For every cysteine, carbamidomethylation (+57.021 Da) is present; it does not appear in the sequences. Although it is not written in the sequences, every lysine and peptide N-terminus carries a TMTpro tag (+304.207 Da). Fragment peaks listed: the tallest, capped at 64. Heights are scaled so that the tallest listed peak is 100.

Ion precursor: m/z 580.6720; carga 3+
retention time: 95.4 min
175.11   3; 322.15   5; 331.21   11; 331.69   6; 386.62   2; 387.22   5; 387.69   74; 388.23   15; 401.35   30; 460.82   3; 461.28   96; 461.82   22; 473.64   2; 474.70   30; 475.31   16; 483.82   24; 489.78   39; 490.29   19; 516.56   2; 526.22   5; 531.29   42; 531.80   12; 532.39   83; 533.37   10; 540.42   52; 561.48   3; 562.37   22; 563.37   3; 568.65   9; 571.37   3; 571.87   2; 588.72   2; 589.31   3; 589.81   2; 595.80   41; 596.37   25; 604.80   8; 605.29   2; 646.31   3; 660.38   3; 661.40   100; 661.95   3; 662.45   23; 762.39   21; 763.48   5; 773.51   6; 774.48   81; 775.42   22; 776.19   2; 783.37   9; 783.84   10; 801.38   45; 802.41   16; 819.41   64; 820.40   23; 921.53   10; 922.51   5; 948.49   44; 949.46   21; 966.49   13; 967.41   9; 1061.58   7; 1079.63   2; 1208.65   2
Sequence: TGVVLFGTEPLFR
Reliability: secure
PTMs: only the fixed ones
Formula: C76[13C]7H131N17[15N]2O21
Precursor error: -0.0 ppm
Bond coverage: 7 of 12
From protein: Peptidase M14 domain-containing protein (KY5_2482, A0A291Q6T9)
Position in protein: 832-844
Species: Streptomyces formicae
Measured neutral mass: 1738.994 Da
Stretches of unproven order: T1-V3, V4-L5, T8-E9, P10-L11
Explained peaks:
175.11 → y1+
322.15 → y2+
532.39 → y4+
762.39 → y6+
819.41 → y7+
966.49 → y8+
483.82 → y8++
589.81 → y10++
562.37 → b3+
774.48 → b5+
921.53 → b6+
461.28 → b6++
489.78 → b7++
1208.65 → b9+
604.80 → b9++
783.84 → b12++
401.35 → y7-H2O++
474.70 → y8-H2O++
595.80 → b9-H2O++
331.21 → y5++ or b4++
531.29 → b8-H2O++ or y9-H2O++
540.42 → y9++ or b8++
661.40 → y5+ or b4+
533.37 → y4+ 13C
563.37 → b3+ 13C
763.48 → y6+ 13C
775.42 → b5+ 13C
820.40 → y7+ 13C
922.51 → b6+ 13C
967.41 → y8+ 13C

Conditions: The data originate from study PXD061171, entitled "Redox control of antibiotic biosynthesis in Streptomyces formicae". Organism(s): Streptomyces formicae. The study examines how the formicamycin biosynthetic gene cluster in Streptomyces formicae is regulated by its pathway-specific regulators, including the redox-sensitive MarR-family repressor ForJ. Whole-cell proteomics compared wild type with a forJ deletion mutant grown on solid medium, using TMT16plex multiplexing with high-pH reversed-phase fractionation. Sample conditions: material: whole-cell biomass; medium: SFM agar; time: 5 days growth. Peptides were generated by digestion with trypsin. Instrument: Orbitrap Eclipse (fragmentation by CID). Fragment tolerance: 0.5 m/z.